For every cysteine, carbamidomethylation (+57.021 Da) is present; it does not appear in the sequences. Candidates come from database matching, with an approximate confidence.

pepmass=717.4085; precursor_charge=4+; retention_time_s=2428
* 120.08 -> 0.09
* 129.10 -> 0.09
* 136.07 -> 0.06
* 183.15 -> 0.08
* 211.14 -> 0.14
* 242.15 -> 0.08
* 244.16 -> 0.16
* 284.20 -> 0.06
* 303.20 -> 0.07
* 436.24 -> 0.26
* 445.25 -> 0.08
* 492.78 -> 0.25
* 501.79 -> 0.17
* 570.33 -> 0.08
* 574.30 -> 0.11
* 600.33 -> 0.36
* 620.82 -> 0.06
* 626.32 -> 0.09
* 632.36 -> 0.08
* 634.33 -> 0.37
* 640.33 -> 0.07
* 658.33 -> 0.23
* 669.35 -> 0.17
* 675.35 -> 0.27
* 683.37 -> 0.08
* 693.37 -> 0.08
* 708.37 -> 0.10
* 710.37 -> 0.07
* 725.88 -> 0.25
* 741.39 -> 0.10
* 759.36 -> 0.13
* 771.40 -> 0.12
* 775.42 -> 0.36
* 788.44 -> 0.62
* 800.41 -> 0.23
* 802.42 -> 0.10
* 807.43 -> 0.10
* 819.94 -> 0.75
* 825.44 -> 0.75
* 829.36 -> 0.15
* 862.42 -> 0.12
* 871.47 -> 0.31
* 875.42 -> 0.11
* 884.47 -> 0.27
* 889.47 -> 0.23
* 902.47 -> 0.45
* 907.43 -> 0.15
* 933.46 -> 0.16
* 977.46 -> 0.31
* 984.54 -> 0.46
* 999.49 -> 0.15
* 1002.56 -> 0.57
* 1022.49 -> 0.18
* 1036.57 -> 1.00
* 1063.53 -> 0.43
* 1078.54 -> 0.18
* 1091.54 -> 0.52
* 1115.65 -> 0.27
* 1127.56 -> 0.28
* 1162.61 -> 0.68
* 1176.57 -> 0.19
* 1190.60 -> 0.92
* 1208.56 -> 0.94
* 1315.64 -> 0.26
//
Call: IPVVGGHAGITILPLISQM(+15.99)KPQPAEVGK [90%]
Mods: oxidation on M19 | Calculated mass: 2865.6150 Da | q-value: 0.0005 | Protein match: Malate dehydrogenase (PPAR00522_LOCUS4260, A0A6U0UL10) | Residues the ladder does not order: I1-P2, V3-G9, I10-T11, P14-I16, S17-K20, P21-Q22, P23-E25, V26-K28
Fragment matches: 303.20 -> y3+; 600.33 -> y6+; 825.44 -> y8+; 658.33 -> y12++; 819.94 -> y15++; 211.14 -> b2+; 788.44 -> b9+; 1002.56 -> b11+; 501.79 -> b11++; 1115.65 -> b12+; 129.10 -> y1-H2O+; 710.37 -> y7-H2O+; 807.43 -> y8-H2O+; 1036.57 -> y10-CH4SO+; 984.54 -> b11-H2O+; 492.78 -> b11-H2O++; 183.15 -> a2+; 242.15 -> internal AGI

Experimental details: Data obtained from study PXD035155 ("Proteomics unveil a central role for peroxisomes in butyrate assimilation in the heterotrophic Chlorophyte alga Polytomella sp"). Sample origin: Polytomella sp. SAG 198.80. Sample details: strain: SAG 198.80; material: cells; medium: HAP medium with acetate (1 gC/L); time: exponential growth phase. Proteolysis: trypsin. Instrument: Q Exactive HF.